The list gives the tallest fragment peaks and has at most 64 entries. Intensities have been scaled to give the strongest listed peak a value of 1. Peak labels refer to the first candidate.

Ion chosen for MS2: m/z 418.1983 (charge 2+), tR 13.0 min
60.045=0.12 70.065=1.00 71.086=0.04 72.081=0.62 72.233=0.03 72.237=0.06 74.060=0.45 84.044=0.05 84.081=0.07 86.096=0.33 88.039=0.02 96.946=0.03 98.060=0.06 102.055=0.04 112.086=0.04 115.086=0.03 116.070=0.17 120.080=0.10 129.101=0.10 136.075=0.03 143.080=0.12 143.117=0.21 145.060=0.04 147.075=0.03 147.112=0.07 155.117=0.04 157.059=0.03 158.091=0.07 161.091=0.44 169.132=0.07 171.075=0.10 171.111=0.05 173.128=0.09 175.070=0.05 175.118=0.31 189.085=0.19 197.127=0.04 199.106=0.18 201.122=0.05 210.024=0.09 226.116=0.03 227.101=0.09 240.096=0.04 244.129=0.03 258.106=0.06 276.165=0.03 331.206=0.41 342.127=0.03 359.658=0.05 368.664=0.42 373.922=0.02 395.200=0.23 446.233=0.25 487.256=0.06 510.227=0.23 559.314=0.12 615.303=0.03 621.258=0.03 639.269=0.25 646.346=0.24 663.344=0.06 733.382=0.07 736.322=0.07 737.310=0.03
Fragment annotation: 70.065 P immonium | 72.081 V immonium | 84.044 E-H2O immonium | 88.039 D immonium | 102.055 E immonium | 112.086 R-NH3 immonium | 136.075 Y immonium | 158.091 y1-NH3 | 169.132 a2 | 175.118 y1 | 197.127 b2 | 342.127 internal PED | 359.658 y6-H2O²⁺ | 368.664 y6²⁺ | 395.200 y3 | 510.227 y4 | 621.258 y5-H2O | 639.269 y5 | 736.322 y6
Matches:
  VPEDGYR [almost certain, 98%]
Monoisotopic mass: 834.3872 Da | Share of listed intensity explained: 42% | Bond coverage: 5 of 6 | Protein: 1,4-alpha-glucan branching enzyme GlgB (glgB, A0A0K2GH17) | Taxon: Nitrospira moscoviensis | Order not shown by the fragments: G5-Y6
Likely co-fragmented peptide: TSSLDGVR, 2+, precursor 417.72. Ions: 189.085 b2 | 331.206 y3 | 446.233 y4 | 559.314 y5 | 646.346 y6 | 733.382 y7

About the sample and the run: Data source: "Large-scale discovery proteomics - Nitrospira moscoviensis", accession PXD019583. Sample from Nitrospira moscoviensis. Sample details: run type: fraction series; strain: M-1; genome: NZ_CP011801.1; material: cells; medium: NOB mineral salts medium with nitrite; setting: membrane bioreactor, steady state; extract: soluble protein fraction, high pH reversed-phase fractionated; fraction: high pH fraction 1. The digesting enzyme was trypsin. Measurements were performed with Q Exactive as the instrument.